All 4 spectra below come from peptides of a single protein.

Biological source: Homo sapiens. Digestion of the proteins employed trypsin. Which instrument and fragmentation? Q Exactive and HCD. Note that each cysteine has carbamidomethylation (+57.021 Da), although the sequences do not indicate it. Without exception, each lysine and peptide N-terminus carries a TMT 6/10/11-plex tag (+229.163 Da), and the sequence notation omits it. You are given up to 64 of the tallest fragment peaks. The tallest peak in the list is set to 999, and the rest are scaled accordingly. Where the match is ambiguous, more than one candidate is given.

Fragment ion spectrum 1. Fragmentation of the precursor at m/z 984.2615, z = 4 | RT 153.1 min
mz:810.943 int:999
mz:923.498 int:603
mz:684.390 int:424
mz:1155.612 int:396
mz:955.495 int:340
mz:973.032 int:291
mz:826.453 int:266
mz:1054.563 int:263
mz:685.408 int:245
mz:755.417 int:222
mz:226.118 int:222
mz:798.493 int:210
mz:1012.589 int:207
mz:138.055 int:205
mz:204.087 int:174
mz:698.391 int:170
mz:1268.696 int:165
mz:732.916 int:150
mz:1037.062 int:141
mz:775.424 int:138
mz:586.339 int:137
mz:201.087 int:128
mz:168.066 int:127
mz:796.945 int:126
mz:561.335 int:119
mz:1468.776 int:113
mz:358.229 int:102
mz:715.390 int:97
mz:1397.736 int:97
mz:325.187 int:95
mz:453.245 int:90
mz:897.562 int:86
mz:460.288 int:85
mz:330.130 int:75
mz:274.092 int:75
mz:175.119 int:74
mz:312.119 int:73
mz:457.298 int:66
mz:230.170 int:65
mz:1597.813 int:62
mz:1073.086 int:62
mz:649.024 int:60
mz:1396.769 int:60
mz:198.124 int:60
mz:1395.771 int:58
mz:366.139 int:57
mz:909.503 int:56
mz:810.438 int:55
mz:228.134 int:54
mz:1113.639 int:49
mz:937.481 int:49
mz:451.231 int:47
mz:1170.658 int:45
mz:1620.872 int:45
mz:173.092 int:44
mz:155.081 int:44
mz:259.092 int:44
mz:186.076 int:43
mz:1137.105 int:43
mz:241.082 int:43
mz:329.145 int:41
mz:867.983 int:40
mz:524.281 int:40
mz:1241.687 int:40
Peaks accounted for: 175.12 (y1 +R) | 460.29 (y4 +ATL) | 561.34 (y5 +T) | 698.39 (y6 +H) | 755.42 (y7 +G) | 826.45 (y8 +A) | 955.50 (y9 +E) | 1054.56 (y10 +V) | 1155.61 (y11 +T) | 1268.70 (y12 +L) | 1397.74 (y13 +E) | 1468.78 (y14 +A) | 1597.81 (y15 +E) | 358.23 (b1 +Q) | 457.30 (b2 +V) | 586.34 (b3 +E) | 685.41 (b4 +V) | 798.49 (b5 +I) | 897.56 (b6 +V) | 1012.59 (b7 +D) | 1113.64 (b8 +T) | 1170.66 (b9 +G) | 1241.69 (b10 +A) | 937.48 (y9-H2O) | 1395.77 (b12-CH4SO) | 1620.87 (b15-CH4SO) | 155.08 (int PG) | 173.09 (int TA) | 198.12 (int PQ-CO) | 201.09 (int AE) | 226.12 (int PQ) | 228.13 (int QV) | 241.08 (int EE-H2O) | 259.09 (int EE) | 312.12 (int AEE-H2O) | 325.19 (int PQV) | 329.15 (int QAE) | 330.13 (int AEE) | 451.23 (int PGAPQ) | 453.25 (int PQVQ) | 524.28 (int PQVQA) | 230.17 (tag ion) | 1396.77 (b12-CH4SO isotope)
Candidates, best first:
  QVEVIVDTGAM(ox)APGAPQVQAEEAELTVEAGHTATLR: 98%

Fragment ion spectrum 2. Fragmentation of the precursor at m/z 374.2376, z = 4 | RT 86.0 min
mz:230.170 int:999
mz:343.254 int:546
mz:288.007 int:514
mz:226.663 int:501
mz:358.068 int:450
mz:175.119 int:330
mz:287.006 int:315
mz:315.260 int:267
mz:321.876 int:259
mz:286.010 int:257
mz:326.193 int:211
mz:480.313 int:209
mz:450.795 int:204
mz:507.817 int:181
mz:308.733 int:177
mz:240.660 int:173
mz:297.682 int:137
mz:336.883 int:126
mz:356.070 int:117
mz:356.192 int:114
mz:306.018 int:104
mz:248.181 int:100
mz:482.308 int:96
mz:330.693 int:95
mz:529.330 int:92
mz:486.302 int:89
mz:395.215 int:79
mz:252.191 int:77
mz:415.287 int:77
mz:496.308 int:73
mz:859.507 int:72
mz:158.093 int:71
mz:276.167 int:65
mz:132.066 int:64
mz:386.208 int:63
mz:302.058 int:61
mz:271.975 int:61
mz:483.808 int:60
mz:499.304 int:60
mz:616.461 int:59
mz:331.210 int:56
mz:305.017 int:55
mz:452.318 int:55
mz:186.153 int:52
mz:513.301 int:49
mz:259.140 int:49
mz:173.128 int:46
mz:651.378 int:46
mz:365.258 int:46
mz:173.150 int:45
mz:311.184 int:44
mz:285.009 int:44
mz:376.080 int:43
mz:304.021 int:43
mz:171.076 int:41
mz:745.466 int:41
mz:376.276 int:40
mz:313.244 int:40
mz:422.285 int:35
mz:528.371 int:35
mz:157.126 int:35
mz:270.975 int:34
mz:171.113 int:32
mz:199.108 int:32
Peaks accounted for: 175.12 (y1 +R) | 276.17 (y2 +T) | 486.30 (y4 +LP) | 422.29 (y5²⁺ +K) | 450.80 (y6²⁺ +G) | 507.82 (y7²⁺ +N) | 343.25 (b1 +L) | 480.31 (b2 +H) | 240.66 (b2²⁺) | 297.68 (b3²⁺ +N) | 651.38 (b4 +G) | 326.19 (b4²⁺) | 336.88 (b5³⁺ +K) | 158.09 (y1-NH3) | 259.14 (y2-NH3) | 356.19 (y3-NH3) | 499.30 (y7-NH3²⁺) | 496.31 (b5-NH3²⁺) | 315.26 (a1) | 452.32 (a2) | 528.37 (int GKL) | 529.33 (int NGK) | 230.17 (tag ion)
Candidates, best first:
  LHNGKLPTR: 99%

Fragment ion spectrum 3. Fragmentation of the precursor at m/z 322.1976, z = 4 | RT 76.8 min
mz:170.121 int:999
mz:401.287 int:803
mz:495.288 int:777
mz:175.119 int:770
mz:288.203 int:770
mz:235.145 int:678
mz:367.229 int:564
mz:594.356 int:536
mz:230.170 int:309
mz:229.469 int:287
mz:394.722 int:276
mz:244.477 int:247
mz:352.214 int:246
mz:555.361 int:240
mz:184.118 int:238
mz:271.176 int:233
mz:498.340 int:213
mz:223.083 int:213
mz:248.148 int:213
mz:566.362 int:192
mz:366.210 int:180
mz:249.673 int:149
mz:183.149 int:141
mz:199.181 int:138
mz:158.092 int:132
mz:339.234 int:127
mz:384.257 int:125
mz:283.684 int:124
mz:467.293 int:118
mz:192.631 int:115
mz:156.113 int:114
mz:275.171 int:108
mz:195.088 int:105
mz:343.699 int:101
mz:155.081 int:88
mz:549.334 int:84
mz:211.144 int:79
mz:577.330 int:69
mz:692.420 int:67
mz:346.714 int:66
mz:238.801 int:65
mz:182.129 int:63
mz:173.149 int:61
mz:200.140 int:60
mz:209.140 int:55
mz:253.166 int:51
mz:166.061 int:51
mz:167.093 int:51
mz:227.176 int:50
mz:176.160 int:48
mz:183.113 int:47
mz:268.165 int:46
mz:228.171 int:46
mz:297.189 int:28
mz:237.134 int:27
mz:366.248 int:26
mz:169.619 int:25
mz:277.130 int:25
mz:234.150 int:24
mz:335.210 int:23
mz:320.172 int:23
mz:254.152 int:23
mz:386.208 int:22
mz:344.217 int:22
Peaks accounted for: 175.12 (y1 +R) | 288.20 (y2 +L) | 401.29 (y3 +L) | 498.34 (y4 +P) | 249.67 (y4²⁺) | 555.36 (y5 +G) | 692.42 (y6 +H) | 346.71 (y6²⁺) | 367.23 (b1 +H) | 184.12 (b1²⁺) | 495.29 (b2 +Q) | 248.15 (b2²⁺) | 594.36 (b3 +V) | 366.21 (b4²⁺ +H) | 244.48 (b4³⁺) | 394.72 (b5²⁺ +G) | 158.09 (y1-NH3) | 271.18 (y2-NH3) | 384.26 (y3-NH3) | 192.63 (y3-NH3²⁺) | 577.33 (b3-NH3) | 386.21 (b5-NH3²⁺) | 339.23 (a1) | 467.29 (a2) | 566.36 (a3) | 155.08 (int GP) | 167.09 (int HG-CO) | 183.15 (int PL-CO) | 195.09 (int HG) | 199.18 (int LL-CO) | 209.14 (int VH-CO) | 211.14 (int PL) | 227.18 (int LL) | 237.13 (int VH) | 268.17 (int GPL) | 230.17 (tag ion)
Candidates, best first:
  HQVHGPLLR: 99%

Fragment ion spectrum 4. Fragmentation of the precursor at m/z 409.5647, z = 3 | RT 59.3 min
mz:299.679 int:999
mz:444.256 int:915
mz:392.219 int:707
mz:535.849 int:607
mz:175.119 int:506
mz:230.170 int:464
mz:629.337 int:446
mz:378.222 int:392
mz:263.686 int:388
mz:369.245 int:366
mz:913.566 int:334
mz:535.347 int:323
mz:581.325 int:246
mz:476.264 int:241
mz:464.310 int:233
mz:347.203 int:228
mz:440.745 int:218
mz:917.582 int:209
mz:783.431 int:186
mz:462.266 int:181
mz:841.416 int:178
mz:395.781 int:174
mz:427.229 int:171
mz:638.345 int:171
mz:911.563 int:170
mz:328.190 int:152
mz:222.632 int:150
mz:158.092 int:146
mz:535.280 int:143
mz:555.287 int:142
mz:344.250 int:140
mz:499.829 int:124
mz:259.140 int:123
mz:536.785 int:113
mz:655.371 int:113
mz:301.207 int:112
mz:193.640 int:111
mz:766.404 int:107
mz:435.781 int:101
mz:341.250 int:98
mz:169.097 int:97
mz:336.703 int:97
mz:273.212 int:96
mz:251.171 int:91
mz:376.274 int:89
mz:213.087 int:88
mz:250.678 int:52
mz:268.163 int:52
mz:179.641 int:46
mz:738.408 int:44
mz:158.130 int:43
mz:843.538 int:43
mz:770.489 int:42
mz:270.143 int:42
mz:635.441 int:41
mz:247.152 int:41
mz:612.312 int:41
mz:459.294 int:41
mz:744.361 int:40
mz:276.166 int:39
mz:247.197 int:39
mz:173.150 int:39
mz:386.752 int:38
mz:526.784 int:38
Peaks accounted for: 175.12 (y1 +R) | 276.17 (y2 +T) | 347.20 (y3 +A) | 444.26 (y4 +P) | 222.63 (y4²⁺) | 629.34 (y6 +GQ) | 744.36 (y7 +D) | 841.42 (y8 +P) | 193.64 (b1²⁺ +R) | 299.68 (b3²⁺ +PD) | 655.37 (b4 +G) | 328.19 (b4²⁺) | 783.43 (b5 +Q) | 392.22 (b5²⁺) | 440.75 (b6²⁺ +P) | 476.26 (b7²⁺ +A) | 526.78 (b8²⁺ +T) | 158.09 (y1-NH3) | 259.14 (y2-NH3) | 427.23 (y4-NH3) | 555.29 (y5-NH3) | 612.31 (y6-NH3) | 581.33 (b3-NH3) | 638.35 (b4-NH3) | 766.40 (b5-NH3) | 169.10 (int PA) | 213.09 (int PD) | 270.14 (int PAT) | 230.17 (tag ion)
Candidates, best first:
  RPDGQPATR: 99%

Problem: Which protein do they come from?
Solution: Basement membrane-specific heparan sulfate proteoglycan core protein (HSPG2, P98160).